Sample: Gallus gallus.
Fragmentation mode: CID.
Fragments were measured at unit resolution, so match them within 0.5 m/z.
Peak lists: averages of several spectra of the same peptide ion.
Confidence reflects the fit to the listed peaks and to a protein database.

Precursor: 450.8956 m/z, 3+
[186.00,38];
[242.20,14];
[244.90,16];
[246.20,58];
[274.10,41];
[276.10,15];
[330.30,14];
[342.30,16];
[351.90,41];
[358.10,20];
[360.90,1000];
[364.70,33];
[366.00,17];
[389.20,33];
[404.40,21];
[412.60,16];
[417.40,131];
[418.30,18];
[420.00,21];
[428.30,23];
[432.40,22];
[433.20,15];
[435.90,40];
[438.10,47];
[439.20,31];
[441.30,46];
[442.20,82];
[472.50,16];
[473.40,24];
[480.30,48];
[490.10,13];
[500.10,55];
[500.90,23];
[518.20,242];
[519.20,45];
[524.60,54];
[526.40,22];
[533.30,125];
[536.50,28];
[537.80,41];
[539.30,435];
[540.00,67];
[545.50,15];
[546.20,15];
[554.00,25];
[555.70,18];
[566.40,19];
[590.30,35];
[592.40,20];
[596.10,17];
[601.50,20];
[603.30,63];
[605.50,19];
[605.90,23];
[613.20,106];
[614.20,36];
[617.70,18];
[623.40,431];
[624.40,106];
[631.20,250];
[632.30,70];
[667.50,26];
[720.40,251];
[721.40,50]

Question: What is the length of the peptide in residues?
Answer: Length: 11 residues.

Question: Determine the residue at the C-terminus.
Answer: Lysine (K).

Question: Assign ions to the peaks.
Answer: 246.20 (a2) | 274.10 (b2) | 360.90 (y6++) | 364.70 (b6++) | 389.20 (b3) | 417.40 (y7++) | 518.20 (b4) | 519.20 (b4 isotope) | 526.40 (y4) | 539.30 (y9++) | 613.20 (b5-H2O) | 614.20 (b5-H2O isotope) | 623.40 (y5) | 624.40 (y5 isotope) | 631.20 (b5) | 632.30 (b5 isotope) | 720.40 (y6) | 721.40 (y6 isotope)

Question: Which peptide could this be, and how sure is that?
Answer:
- C[Carbamidomethyl]IDELPPEHLK (99%)

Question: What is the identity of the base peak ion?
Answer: The annotation at m/z 360.90 is y6++, which stands for the last 6 residues (PPEHLK), charge 2+.